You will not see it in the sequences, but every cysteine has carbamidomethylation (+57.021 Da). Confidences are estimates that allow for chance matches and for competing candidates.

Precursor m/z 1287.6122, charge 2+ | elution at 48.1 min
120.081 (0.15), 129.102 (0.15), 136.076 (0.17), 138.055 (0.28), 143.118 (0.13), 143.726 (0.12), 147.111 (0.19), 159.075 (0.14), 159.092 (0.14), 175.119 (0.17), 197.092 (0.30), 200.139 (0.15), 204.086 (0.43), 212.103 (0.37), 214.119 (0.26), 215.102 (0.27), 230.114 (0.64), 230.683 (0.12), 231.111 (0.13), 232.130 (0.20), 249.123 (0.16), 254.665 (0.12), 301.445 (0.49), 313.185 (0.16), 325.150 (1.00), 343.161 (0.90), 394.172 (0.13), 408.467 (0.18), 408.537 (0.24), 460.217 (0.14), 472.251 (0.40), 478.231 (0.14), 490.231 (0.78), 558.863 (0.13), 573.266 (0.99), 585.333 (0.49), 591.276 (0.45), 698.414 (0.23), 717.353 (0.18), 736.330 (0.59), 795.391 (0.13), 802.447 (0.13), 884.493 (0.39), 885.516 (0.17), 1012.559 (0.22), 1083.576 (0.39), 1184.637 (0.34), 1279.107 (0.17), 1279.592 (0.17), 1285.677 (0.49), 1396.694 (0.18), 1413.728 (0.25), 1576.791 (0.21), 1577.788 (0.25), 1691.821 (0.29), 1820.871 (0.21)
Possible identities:
  (+42.01)-ATQFTYEDYQTTAQWLLSHTK (99%)
Modified residues: acetylation on the N-terminus
Calculated mass: 2573.2074 Da
Error: +0.9 ppm
Explained intensity: 73%
Source protein: Purine nucleoside phosphorylase (LOC100072592, F6XLG0)
Residues: 2-22
Taxon: Equus caballus
Measured neutral mass: 2573.210 Da
Order not fixed by the main ion series: A1-T2, S18-T20
Explained peaks: 147.11 -> y1 | 472.25 -> y4 | 585.33 -> y5 | 698.41 -> y6 | 884.49 -> y7 | 1012.56 -> y8 | 1083.58 -> y9 | 1184.64 -> y10 | 1285.68 -> y11 | 1413.73 -> y12 | 1576.79 -> y13 | 1691.82 -> y14 | 1820.87 -> y15 | 215.10 -> b2 | 343.16 -> b3 | 490.23 -> b4 | 591.28 -> b5 | 129.10 -> y1-H2O | 1396.69 -> y12-NH3 | 197.09 -> b2-H2O | 325.15 -> b3-H2O | 573.27 -> b5-H2O | 736.33 -> b6-H2O | 1279.11 -> p-NH3(2+) | 212.10 -> int. TQ-H2O | 230.11 -> int. TQ | 231.11 -> int. FT-H2O | 249.12 -> int. FT | 120.08 -> imm. F | 136.08 -> imm. Y | 159.09 -> imm. W | 1577.79 -> y13 iso1

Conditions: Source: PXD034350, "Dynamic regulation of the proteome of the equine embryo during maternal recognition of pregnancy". The biological source of the sample is Equus caballus. Sample conditions: material: embryo (conceptus). Proteolysis was carried out with trypsin. Fragmentation by HCD; spectra measured on Q Exactive HF.